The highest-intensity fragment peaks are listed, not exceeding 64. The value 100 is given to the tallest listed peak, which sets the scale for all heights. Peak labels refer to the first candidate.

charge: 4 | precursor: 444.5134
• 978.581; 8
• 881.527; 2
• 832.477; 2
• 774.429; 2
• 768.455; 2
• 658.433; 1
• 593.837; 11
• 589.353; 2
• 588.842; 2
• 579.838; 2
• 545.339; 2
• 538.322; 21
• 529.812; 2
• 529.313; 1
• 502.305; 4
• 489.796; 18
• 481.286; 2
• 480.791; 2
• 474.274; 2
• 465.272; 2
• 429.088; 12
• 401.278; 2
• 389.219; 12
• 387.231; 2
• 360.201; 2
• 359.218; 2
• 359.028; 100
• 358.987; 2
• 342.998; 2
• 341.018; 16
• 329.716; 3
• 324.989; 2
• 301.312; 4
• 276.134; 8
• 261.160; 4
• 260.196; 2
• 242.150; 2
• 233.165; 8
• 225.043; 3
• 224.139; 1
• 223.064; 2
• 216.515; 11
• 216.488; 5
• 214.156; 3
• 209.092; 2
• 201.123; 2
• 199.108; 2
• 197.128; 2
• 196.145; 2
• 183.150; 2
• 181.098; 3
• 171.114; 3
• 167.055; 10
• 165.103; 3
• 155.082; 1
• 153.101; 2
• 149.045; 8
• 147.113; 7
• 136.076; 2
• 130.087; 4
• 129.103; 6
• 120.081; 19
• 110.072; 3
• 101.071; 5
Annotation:
147.113	y1
260.196	y2
768.455	y6
881.527	y7
978.581	y8
489.796	y8(2+)
538.322	y9(2+)
359.218	y9(3+)
588.842	y10(2+)
261.160	b2
389.219	b3
502.305	b4
129.103	y1-H2O
130.087	y1-NH3
480.791	y8-H2O(2+)
481.286	y8-NH3(2+)
529.313	y9-H2O(2+)
529.812	y9-NH3(2+)
579.838	y10-H2O(2+)
233.165	a2
101.071	imm Q
110.072	imm H
120.081	imm F
Candidates:
  LFQLPTPPLSRHQLK [0.99]
Modifications: none; Molecular formula: C83H135N23O20; Precursor mass error: -0.5 ppm; Bonds covered: 10 of 14; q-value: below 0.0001; Taxon: Mus musculus; Neutral mass: 1774.024 Da; Residues whose order the peaks leave open: L1-F2, S10-Q13

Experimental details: The sample material stems from Mus musculus. Experimental condition: strain: C57BL/10J; extract: SDS lysate, MED FASP LysC and trypsin digest. The peptides come from proteins digested with trypsin. Acquired on Q Exactive HF with HCD.